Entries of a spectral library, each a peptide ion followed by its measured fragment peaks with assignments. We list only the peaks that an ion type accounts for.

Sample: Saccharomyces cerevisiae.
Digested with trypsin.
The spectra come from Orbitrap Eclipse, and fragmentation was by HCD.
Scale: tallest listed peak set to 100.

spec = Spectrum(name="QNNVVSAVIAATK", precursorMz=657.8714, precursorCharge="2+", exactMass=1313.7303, mz=np.array([225.097, 226.082, 243.108, 258.143, 340.125, 357.152, 390.231, 439.193, 456.219, 503.312, 602.389, 648.866, 760.453, 859.523, 958.589, 1072.631]), RelativeIntensity=np.array([9, 8, 11, 13, 41, 21, 16, 26, 15, 11, 20, 70, 95, 100, 19, 24]), annotation=["b2-H2O", "b2-NH3", "b2", "int VSA", "b3-NH3", "b3", "y4", "b4-NH3", "b4", "y5", "y6", "prec-H2O++", "y8", "y9", "y10", "y11"])
Certainty: 99%

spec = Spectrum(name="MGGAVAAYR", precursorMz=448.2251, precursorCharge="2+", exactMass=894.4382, mz=np.array([161.073, 175.118, 186.087, 189.068, 246.089, 285.153, 289.131, 317.127, 321.155, 338.182, 392.189, 409.217, 480.255, 579.324, 650.353, 707.381, 764.402]), RelativeIntensity=np.array([4, 11, 2, 11, 18, 4, 12, 11, 6, 3, 3, 10, 41, 31, 7, 35, 100]), annotation=["a2", "y1", "int GGA", "b2", "b3", "int GGAV", "a4", "b4", "y2-NH3", "y2", "y3-NH3", "y3", "y4", "y5", "y6", "y7", "y8"])
Certainty: 99%

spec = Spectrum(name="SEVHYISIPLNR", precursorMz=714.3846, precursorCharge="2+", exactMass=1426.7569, mz=np.array([175.118, 189.086, 201.123, 209.140, 217.081, 237.134, 273.135, 277.154, 301.129, 400.196, 425.213, 453.208, 482.274, 499.298, 556.814, 588.279, 606.345, 612.380, 616.271, 699.414, 729.356, 798.370, 812.497, 911.465, 975.560, 1112.617, 1211.691]), RelativeIntensity=np.array([5, 3, 3, 4, 13, 11, 7, 3, 9, 5, 18, 45, 7, 40, 50, 15, 14, 12, 42, 67, 20, 7, 92, 12, 100, 22, 4]), annotation=["y1", "a2", "int IS", "int VH-CO", "b2", "int VH", "int HY-CO", "int YI", "int HY", "int VHY", "a4", "b4", "y4-NH3", "y4", "y9++", "a5", "y10++", "y5", "b5", "y6", "b6", "b7-H2O", "y7", "b8-H2O", "y8", "y9", "y10"])
Certainty: 99%

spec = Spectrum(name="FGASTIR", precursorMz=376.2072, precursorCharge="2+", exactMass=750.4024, mz=np.array([158.092, 175.118, 177.101, 205.096, 271.176, 276.133, 288.202, 317.144, 372.225, 389.249, 476.282, 529.307, 547.319, 586.329, 604.340]), RelativeIntensity=np.array([2, 15, 12, 21, 6, 4, 5, 2, 2, 7, 25, 3, 36, 5, 100]), annotation=["y1-NH3", "y1", "a2", "b2", "y2-NH3", "b3", "y2", "int GAST", "y3-NH3", "y3", "y4", "y5-H2O", "y5", "y6-H2O", "y6"])
Certainty: 99%

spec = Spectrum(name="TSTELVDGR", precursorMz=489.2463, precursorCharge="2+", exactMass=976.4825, mz=np.array([161.091, 171.076, 189.086, 203.102, 213.086, 231.095, 232.139, 262.139, 272.121, 347.167, 386.203, 446.235, 559.318, 688.358, 789.409, 876.431]), RelativeIntensity=np.array([27, 16, 22, 12, 25, 15, 75, 12, 10, 20, 19, 56, 100, 45, 81, 24]), annotation=["a2", "b2-H2O", "b2", "int TE-CO", "int TE-H2O", "int TE", "y2", "a3", "b3-H2O", "y3", "y7-H2O++", "y4", "y5", "y6", "y7", "y8"])
Certainty: 99%